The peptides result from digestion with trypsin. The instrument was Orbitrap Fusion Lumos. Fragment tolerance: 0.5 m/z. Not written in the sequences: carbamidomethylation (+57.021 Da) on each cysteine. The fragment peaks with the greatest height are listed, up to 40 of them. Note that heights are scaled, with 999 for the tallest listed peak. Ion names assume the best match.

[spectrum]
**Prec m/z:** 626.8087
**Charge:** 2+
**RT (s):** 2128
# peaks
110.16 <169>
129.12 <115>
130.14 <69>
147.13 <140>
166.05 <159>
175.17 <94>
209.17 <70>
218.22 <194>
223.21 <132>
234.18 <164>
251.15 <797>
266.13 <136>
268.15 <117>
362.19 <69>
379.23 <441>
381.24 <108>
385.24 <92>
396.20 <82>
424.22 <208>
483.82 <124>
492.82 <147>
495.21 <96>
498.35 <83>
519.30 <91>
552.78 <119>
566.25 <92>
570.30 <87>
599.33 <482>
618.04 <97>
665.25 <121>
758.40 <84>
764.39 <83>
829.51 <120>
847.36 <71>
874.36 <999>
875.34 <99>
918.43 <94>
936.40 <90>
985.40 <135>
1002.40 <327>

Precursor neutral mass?
The calculation (m/z − 1.00728) × 2 returns 1251.603 Da.

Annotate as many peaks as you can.
110.16,imm. H
175.17,y1
223.21,a2
251.15,b2
362.19,b3-17
379.23,b3
519.30,y5
570.30,y10^2+
618.04,prec-18^2+
874.36,y8
875.34,y8 iso1
985.40,y9-17
1002.40,y9

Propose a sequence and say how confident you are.
1. LHQPEEAAAMR (confidence 0.99)

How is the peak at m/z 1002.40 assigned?
At m/z 1002.40 the ion is y9, which denotes the last 9 residues (QPEEAAAMR), charge 1+.

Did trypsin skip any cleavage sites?
Zero missed sites.